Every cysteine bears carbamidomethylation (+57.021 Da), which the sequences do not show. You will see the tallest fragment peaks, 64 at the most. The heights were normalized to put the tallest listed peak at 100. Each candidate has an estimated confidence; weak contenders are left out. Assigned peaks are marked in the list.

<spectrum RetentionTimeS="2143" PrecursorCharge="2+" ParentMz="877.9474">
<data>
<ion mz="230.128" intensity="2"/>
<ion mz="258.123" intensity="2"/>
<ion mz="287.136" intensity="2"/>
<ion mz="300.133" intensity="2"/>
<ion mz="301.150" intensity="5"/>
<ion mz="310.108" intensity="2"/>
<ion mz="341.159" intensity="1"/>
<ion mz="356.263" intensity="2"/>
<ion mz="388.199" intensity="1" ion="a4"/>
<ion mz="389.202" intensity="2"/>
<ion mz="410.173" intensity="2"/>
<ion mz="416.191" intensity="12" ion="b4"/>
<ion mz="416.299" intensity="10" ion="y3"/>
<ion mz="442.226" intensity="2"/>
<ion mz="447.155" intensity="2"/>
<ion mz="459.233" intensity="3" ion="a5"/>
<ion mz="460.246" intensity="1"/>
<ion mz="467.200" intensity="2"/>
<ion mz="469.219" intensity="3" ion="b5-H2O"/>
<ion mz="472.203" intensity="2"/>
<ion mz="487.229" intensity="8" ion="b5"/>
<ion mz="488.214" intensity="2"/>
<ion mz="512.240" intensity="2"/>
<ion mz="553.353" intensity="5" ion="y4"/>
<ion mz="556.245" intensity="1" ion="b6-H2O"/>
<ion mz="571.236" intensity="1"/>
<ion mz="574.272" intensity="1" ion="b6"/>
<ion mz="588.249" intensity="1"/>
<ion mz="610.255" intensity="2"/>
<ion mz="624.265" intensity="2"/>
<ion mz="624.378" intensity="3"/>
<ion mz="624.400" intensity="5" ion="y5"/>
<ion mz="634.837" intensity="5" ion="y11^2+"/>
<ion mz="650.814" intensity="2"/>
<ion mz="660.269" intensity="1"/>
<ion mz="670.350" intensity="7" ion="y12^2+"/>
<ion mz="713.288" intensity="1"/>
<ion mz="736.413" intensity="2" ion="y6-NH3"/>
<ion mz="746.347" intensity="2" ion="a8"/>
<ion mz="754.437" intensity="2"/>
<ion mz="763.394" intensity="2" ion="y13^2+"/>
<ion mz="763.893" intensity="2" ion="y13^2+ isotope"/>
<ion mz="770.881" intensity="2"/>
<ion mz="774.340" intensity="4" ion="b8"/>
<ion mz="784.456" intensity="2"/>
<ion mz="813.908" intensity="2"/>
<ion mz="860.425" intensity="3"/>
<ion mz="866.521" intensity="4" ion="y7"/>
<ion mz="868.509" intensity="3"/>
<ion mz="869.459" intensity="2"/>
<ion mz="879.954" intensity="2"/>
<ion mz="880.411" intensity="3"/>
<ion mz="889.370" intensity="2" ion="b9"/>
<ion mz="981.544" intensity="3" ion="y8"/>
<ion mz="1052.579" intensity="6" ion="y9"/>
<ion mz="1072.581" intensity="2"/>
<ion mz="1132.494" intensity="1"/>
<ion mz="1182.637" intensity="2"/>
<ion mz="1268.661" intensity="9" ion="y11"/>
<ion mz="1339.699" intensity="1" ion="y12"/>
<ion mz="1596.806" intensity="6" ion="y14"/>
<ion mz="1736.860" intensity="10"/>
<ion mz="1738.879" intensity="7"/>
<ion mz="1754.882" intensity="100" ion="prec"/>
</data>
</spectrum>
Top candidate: GTAWASEADLEAHLKR
Certainty: 0.99
Lower-ranked matches: n/a
Mods: none; Monoisotopic mass: 1753.8747 Da; Backbone bonds with an ion: 11 of 15; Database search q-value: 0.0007; From protein: Threonine--tRNA ligase (thrS, B8GZS7); Protein's organism: Caulobacter vibrioides; Neutral mass: 1753.880 Da

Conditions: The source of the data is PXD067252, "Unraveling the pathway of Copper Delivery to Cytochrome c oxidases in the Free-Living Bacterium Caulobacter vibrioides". Organism: Caulobacter vibrioides NA1000. Recorded for this sample: strain: NA1000; material: whole cells. The digesting enzyme was trypsin. MS instrument: timsTOF Pro.